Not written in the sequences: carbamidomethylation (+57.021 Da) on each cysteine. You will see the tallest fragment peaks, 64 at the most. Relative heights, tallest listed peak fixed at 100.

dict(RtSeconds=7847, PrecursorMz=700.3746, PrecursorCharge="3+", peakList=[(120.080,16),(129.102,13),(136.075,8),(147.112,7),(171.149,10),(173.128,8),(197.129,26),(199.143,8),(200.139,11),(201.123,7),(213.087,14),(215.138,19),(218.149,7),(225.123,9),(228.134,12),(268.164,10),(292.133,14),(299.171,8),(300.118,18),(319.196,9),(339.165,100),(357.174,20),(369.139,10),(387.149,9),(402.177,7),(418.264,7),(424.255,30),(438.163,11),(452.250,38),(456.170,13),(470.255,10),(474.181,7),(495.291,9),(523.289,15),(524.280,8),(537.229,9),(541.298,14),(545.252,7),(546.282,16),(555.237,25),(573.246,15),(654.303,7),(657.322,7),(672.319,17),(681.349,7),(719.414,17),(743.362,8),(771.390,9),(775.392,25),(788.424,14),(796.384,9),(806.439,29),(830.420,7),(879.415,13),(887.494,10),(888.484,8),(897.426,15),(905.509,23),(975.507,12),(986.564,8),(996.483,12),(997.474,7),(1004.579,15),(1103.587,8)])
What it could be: not identified
Precursor neutral mass: 2098.102 Da

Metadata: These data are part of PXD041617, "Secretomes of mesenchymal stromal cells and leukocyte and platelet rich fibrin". The sample analysed here came from Homo sapiens. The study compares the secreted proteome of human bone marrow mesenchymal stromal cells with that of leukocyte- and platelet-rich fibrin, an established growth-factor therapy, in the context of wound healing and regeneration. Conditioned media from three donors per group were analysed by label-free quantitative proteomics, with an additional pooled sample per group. Sample conditions: material: L-PRF conditioned medium; extract: conditioned medium, 3 kDa ultrafiltration. The proteins underwent trypsin digestion. The peptide ions were fragmented by HCD; the mass spectrometer was LTQ Orbitrap Elite.